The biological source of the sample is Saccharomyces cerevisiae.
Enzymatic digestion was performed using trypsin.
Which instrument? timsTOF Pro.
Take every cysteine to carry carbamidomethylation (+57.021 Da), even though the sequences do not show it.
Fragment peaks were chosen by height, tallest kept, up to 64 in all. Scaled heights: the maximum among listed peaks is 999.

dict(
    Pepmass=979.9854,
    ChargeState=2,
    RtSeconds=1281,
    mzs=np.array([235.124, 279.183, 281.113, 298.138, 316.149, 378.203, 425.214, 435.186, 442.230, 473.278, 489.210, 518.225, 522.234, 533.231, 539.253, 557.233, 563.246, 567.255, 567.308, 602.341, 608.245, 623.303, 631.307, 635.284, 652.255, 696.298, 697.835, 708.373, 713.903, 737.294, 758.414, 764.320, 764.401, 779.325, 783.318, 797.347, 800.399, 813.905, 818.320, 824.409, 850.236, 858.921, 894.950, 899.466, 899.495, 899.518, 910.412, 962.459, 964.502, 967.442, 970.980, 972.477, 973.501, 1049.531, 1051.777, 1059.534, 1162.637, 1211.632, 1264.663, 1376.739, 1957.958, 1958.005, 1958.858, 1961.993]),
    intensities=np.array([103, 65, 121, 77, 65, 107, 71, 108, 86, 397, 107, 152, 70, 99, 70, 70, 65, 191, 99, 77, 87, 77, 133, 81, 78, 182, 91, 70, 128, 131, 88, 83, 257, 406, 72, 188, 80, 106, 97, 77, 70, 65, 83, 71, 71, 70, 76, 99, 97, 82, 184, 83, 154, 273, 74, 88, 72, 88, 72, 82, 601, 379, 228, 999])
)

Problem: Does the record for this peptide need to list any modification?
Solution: Modifications to report: none.

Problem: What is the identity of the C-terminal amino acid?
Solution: Arginine, R.

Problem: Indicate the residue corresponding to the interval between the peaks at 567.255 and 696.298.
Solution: Spacing 129.043 -> glutamate (E), residue mass 129.043.

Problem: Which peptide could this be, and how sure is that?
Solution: NFAAYETLGDIYQLQGR (99%)

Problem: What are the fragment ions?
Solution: AAYE internal at 435.186, y4 at 473.278, b5 at 567.255, b6 at 696.298, y6 at 764.401, b7-H2O at 779.325, b7 at 797.347, y14++ at 813.905, b9 at 967.442, precursor-H2O++ at 970.980, y9 at 1049.531, y10 at 1162.637

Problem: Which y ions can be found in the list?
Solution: y4, y6, y9, y10 and y14.

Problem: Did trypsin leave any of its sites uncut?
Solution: No site was missed.

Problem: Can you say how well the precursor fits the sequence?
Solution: m/z calculated: 979.9840. Resulting error: +1.5 ppm.